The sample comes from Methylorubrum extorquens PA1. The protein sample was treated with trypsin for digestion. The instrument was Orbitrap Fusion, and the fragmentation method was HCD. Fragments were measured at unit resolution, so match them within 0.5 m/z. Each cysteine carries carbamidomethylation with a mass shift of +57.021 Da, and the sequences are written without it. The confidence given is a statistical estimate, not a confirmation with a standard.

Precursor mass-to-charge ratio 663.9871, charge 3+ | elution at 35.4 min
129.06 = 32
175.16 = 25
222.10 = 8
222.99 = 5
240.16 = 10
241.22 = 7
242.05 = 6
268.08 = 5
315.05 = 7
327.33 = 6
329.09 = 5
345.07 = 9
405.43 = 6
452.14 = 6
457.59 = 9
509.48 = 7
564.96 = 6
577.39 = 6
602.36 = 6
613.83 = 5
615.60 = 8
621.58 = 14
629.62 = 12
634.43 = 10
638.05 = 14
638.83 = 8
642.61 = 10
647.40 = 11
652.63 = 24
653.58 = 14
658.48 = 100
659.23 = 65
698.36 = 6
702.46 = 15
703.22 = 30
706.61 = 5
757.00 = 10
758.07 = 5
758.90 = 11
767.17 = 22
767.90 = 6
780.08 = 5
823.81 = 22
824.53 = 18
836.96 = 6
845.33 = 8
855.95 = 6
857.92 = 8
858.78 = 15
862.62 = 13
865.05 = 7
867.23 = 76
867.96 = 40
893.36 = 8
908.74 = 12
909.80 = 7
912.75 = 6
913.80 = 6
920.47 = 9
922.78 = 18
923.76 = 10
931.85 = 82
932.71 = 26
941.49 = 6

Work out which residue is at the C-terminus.
R (arginine).

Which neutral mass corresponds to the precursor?
Applying (m/z − 1.00728) × 3 yields 1988.939 Da.

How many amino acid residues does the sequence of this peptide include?
Residues: 16.

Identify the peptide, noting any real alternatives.
KESIEEMNHADRFIDR, probability 99%

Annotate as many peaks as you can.
y1 175.16 | b2-H2O 240.16 | b3 345.07 | y15+++ 621.58 | y10++ 638.05 | b11++ 642.61 | b6-H2O 698.36 | y11++ 702.46 | y12++ 767.17 | y13++ 823.81 | y14-H2O++ 857.92 | y14++ 867.23 | b15++ 908.74 | y15++ 931.85

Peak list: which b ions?
b3, b11 and b15.

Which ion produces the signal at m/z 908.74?
At m/z 908.74: b15++, corresponding to the first 15 residues (KESIEEMNHADRFID), charge 2+.

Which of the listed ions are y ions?
y1, y10, y11, y12, y13, y14 and y15.